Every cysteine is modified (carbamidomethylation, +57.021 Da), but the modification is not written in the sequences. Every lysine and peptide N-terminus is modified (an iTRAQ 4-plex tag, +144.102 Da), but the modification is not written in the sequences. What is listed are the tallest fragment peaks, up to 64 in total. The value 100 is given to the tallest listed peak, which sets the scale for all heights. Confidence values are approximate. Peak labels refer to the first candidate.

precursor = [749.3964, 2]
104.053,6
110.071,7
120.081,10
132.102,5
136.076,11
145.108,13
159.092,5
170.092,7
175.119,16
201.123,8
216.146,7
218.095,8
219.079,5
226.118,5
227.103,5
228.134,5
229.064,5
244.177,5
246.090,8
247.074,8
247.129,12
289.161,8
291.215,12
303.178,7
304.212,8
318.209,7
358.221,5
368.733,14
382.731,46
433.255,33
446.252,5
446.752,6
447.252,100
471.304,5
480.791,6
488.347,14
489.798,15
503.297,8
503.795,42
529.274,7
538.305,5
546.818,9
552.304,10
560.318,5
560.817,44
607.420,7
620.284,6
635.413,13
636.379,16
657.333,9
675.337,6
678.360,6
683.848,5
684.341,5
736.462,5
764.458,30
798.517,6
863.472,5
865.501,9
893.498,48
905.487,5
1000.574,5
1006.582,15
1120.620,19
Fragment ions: 104.053 (imm(M)) | 120.081 (imm(F)) | 132.102 (y1) | 145.108 (tag ion) | 216.146 (b1) | 218.095 (internal NM-28) | 219.079 (internal MD-28) | 228.134 (internal LN) | 246.090 (internal NM) | 247.074 (internal MD) | 247.129 (y2) | 447.252 (b5^2+) | 488.347 (b2) | 503.795 (b6^2+) | 552.304 (b7-17^2+) | 560.817 (b7^2+) | 607.420 (a3) | 635.413 (b3) | 675.337 (b9-17^2+) | 678.360 (internal KFEE) | 683.848 (b9^2+) | 736.462 (a4) | 764.458 (b4) | 865.501 (a5) | 893.498 (b5) | 1006.582 (b6) | 1120.620 (b7)
Peptide: AKFEELNMDL
Est. probability: 0.99
Elemental formula: C61[13C]6H108N14[15N]2O20S
Monoisotopic mass: 1496.7789 Da
Matched intensity: 57%
From protein: Endoplasmic reticulum chaperone BiP (Hspa5, P20029)
Residues: 326-335
Protein's organism: Mus musculus
Observed mass: 1496.778 Da
Specificity: one end was not made by the enzyme
Order taken from the database: none

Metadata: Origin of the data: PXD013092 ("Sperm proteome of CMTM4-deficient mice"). The sample was sourced from Mus musculus. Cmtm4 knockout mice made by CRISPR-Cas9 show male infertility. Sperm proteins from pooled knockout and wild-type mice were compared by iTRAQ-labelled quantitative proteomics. Sample details: material: sperm; itraq mix: Cmtm4 knockout and wild type. Proteins were subjected to digestion with trypsin. These spectra were measured on Q Exactive.